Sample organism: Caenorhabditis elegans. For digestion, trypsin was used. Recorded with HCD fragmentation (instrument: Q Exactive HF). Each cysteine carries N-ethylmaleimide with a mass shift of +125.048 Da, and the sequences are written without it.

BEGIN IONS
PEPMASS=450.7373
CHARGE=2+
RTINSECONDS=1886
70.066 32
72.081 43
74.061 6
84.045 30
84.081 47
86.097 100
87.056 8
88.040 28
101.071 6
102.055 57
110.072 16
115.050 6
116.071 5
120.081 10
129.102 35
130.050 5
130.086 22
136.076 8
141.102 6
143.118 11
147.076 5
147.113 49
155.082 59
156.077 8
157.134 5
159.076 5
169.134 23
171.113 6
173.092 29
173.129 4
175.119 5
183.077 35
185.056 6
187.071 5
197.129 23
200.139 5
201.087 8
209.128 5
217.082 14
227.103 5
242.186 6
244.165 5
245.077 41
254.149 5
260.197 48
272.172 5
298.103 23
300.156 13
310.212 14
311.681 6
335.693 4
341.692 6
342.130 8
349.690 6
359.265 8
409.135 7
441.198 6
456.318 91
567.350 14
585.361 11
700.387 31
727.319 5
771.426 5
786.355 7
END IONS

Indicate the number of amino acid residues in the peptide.
Its length is 8 residues.

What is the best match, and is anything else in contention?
{"EADEPVLK": "very strong"}

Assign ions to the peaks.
{"imm. L/I": 86.097, "y4": 456.318, "a1": 102.055, "y1": 147.113, "y2": 260.197, "imm. K-NH3": 84.081, "imm. V": 72.081, "internal DE": 245.077, "y1-H2O": 129.102, "b2-H2O": 183.077, "imm. P": 70.066, "y6": 700.387, "imm. E-H2O": 84.045, "a2": 173.092, "imm. D": 88.040, "b3-H2O": 298.103, "internal PV-CO": 169.134, "internal PV": 197.129, "y1-NH3": 130.086, "y5-H2O": 567.350, "internal DE-CO": 217.082, "internal PVL": 310.212, "y5": 585.361, "b2": 201.087, "y3": 359.265, "internal DEP": 342.130, "internal DEPV": 441.198, "y2-H2O": 242.186, "y6-H2O 2+": 341.692, "internal AD": 187.071, "internal EP": 227.103, "y7": 771.426, "internal AD-CO": 159.076}

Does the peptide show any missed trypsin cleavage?
Count: 0.

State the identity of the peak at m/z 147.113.
The peak at m/z 147.113 is assigned to y1, which represents the last residue (K), charge 1+.

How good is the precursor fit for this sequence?
Compared with the calculated m/z (450.7373), the error amounts to 0.0 ppm.

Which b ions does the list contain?
b2.